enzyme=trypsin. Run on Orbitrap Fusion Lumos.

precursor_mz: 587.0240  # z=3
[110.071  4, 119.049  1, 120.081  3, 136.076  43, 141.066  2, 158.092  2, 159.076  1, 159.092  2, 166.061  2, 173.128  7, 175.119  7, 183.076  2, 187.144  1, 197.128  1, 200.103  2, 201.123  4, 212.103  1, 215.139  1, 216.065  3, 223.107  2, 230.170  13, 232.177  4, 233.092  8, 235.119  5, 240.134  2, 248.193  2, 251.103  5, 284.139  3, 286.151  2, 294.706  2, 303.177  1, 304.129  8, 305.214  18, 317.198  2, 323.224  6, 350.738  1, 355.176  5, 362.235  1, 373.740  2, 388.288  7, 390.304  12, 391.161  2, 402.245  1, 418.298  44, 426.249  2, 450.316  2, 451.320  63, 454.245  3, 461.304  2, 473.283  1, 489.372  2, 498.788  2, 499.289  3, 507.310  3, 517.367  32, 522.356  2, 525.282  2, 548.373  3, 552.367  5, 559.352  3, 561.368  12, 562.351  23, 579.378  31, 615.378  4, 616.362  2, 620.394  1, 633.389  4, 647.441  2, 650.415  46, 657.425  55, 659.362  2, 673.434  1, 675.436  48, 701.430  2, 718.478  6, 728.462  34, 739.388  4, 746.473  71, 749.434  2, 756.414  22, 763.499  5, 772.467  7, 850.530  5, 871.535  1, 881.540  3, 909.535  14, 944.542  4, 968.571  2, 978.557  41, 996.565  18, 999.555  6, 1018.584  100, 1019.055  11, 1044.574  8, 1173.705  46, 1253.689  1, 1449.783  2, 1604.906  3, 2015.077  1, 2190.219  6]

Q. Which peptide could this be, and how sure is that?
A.
* [+304.2071]-LVASAYSIAQK[+304.2071]	secure, 99%

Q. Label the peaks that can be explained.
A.
451.320 y1
579.378 y2
650.415 y3
763.499 y4
850.530 y5
418.298 b1
517.367 b2
675.436 b4
746.473 b5
909.535 b6
996.565 b7
561.368 y2-H2O
562.351 y2-NH3
633.389 y3-NH3
317.198 y3-NH3++
373.740 y4-NH3++
498.788 y6-NH3++
657.425 b4-H2O
728.462 b5-H2O
978.557 b7-H2O
390.304 a1
489.372 a2
647.441 a4
718.478 a5
881.540 a6
968.571 a7
141.066 internal AS-H2O
159.076 internal AS
173.128 internal SI-CO
200.103 internal AQ
201.123 internal SI
223.107 internal YS-CO
233.092 internal YS-H2O
251.103 internal YS
136.076 imm(Y)
305.214 intact tag

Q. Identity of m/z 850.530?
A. The ion y5 accounts for m/z 850.530: the last 5 residues (SIAQK), charge 1+.

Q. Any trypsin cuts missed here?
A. No, none.